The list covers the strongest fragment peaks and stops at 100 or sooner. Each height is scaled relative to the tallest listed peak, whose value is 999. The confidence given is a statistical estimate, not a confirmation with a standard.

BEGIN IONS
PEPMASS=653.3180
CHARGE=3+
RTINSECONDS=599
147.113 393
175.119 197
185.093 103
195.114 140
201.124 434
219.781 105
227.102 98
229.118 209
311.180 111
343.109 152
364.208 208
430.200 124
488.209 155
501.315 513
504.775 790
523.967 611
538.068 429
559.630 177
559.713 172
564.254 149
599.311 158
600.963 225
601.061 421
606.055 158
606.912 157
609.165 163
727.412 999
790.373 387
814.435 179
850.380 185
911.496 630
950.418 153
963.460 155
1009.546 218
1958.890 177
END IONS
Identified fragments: 147.113 -> y1; 185.093 -> internal PS; 195.114 -> internal PP; 227.102 -> internal PE; 364.208 -> y6^2; 501.315 -> y4; 504.775 -> y9^2; 727.412 -> y6; 790.373 -> b6; 814.435 -> y7; 911.496 -> y8
Proposed sequence: KFQEQEC[+57.0215]PPSPEPTRK
Conf.: fairly confident
Competing matches: none close
Modifications: carbamidomethylation on C7 | Elemental formula: C84H132N24O28S | Share of listed intensity explained: 46% | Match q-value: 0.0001 | Protein: Ras-related protein R-Ras2 (Rras2, P62071) | Location: 177-192 | Observed mass: 1956.932 Da

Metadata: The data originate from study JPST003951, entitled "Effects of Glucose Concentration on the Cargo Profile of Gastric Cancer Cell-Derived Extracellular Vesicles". Material from Mus musculus was analysed. Experimental condition: strain: GAN-KP gastric cancer cells; material: extracellular vesicles from conditioned medium. Peptides were generated by digestion with trypsin. Measured on Q Exactive.